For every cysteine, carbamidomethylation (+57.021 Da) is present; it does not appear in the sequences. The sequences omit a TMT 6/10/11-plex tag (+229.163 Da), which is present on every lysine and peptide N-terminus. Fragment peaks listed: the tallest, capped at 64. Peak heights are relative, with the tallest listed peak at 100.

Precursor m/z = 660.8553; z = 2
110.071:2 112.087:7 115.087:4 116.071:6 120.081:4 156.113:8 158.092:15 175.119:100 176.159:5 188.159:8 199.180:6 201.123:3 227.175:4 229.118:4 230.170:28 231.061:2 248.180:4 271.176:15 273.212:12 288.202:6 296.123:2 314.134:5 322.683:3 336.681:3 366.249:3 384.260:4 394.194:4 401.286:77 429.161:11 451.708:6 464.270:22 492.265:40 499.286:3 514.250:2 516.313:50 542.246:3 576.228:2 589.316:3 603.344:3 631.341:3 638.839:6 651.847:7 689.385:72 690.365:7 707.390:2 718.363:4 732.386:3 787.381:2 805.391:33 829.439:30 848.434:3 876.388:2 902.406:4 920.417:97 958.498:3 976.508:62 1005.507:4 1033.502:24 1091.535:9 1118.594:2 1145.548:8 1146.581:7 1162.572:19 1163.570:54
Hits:
  DFPTDDLLR	secure, 99%
Molecular formula: C56[13C]4H94N13[15N]O19 | Error: +2.7 ppm | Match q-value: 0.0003 | Order not shown by the fragments: none
Annotation: 175.119 y1, 288.202 y2, 401.286 y3, 516.313 y4, 631.341 y5, 732.386 y6, 829.439 y7, 976.508 y8, 492.265 b2, 589.316 b3, 690.365 b4, 805.391 b5, 920.417 b6, 1033.502 b7, 1146.581 b8, 158.092 y1-NH3, 271.176 y2-NH3, 384.260 y3-NH3, 499.286 y4-NH3, 958.498 y8-H2O, 787.381 b5-H2O, 902.406 b6-H2O, 464.270 a2, 1005.507 a7, 1118.594 a8, 651.847 parent-H2O^2+, 199.180 int LL-CO, 201.123 int DL-CO, 227.175 int LL, 229.118 int DL, 231.061 int DD, 296.123 int PTD-H2O, 314.134 int PTD, 429.161 int PTDD, 542.246 int PTDDL, 112.087 Imm-R-NH3, 120.081 Imm-F, 230.170 cleaved tag

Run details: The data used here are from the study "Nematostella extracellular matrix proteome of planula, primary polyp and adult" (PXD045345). The material is from Nematostella vectensis. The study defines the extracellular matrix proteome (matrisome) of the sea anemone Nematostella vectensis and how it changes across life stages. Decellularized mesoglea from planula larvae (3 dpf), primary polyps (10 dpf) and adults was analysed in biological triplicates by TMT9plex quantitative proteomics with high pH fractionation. Sample details: material: decellularized mesoglea (extracellular matrix). Proteolysis was carried out with trypsin. Source instrument: Q Exactive.